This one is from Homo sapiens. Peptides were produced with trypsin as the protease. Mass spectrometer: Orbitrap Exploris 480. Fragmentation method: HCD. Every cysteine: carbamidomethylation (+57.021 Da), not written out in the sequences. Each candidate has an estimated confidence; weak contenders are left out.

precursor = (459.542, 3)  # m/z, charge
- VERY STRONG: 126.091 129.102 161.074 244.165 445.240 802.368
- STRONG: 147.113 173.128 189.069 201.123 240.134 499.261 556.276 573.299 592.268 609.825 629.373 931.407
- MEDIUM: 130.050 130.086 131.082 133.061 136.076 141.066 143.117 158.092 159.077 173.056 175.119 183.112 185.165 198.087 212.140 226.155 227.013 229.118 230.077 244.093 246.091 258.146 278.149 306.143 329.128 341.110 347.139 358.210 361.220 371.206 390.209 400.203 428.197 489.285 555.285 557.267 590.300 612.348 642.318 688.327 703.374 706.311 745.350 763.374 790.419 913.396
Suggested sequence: GMGTVEGGDQSNPK
Confidence in the match: secure
Chemical formula: C54H89N17O23S; Theoretical neutral mass: 1375.6038 Da; Bond coverage: 12 of 13; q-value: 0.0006; Protein: Treacle protein (TCOF1, Q13428); Species: Homo sapiens
Peak assignments: 129.102 [y1-H2O]; 130.086 [y1-NH3]; 131.082 [int GT-CO]; 141.066 [int GT-H2O]; 147.113 [y1]; 159.077 [int GT]; 161.074 [a2]; 173.056 [int GD]; 173.128 [int TV-CO]; 183.112 [int TV-H2O]; 189.069 [b2]; 201.123 [int TV]; 226.155 [y2-H2O]; 229.118 [int VE]; 230.077 [int GGD]; 240.134 [int GTV-H2O]; 244.093 [int DQ]; 244.165 [y2]; 246.091 [b3]; 258.146 [int GTV]; 278.149 [y5-H2O²⁺]; 329.128 [b4-H2O]; 347.139 [b4]; 358.210 [y3]; 428.197 [b5-H2O]; 445.240 [y4]; 555.285 [y5-H2O]; 556.276 [y5-NH3]; 557.267 [y11-H2O²⁺]; 573.299 [y5]; 688.327 [y6]; 745.350 [y7]; 802.368 [y8]; 913.396 [y9-H2O]; 931.407 [y9]